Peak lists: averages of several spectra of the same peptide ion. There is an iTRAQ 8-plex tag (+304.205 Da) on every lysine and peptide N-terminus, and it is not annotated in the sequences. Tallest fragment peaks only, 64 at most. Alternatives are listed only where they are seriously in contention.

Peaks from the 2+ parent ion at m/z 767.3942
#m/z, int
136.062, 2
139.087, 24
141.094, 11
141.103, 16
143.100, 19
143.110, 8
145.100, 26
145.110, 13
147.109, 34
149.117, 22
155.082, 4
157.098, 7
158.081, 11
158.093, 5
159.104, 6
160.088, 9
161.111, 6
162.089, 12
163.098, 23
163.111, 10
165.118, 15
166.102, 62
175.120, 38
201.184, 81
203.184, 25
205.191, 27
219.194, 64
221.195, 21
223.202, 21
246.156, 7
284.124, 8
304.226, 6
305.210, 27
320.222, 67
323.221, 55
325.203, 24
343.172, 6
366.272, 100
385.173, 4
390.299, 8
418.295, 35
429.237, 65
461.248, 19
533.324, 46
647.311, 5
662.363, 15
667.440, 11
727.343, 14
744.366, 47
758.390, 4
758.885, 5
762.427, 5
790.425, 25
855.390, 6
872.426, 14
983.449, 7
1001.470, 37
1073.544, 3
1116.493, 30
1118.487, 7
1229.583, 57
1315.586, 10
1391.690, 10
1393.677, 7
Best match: LDEQPGETNAR - 0.99
Elemental formula: C56[13C]7H104N19[15N]O24 | Bonds covered: 8 of 10 | Protein match: Protein YhgF (yhgF, P46837) | Location: 721-731 | Species: Escherichia coli | Residues whose order the peaks leave open: G6-E7, T8-N9
What each peak is:
175.120,y1
246.156,y2
461.248,y4
647.311,y6
744.366,y7
872.426,y8
1001.470,y9
1116.493,y10
418.295,b1
533.324,b2
662.363,b3
790.425,b4
1073.544,b7
158.093,y1-NH3
343.172,y3-NH3
727.343,y7-NH3
855.390,y8-NH3
983.449,y9-H2O
390.299,a1
762.427,a4
758.390,p-H2O++
758.885,p-NH3++
284.124,int. PGE
385.173,int. PGET
305.210,whole tag

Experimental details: The biological source of the sample is Escherichia coli. Fragmented using HCD.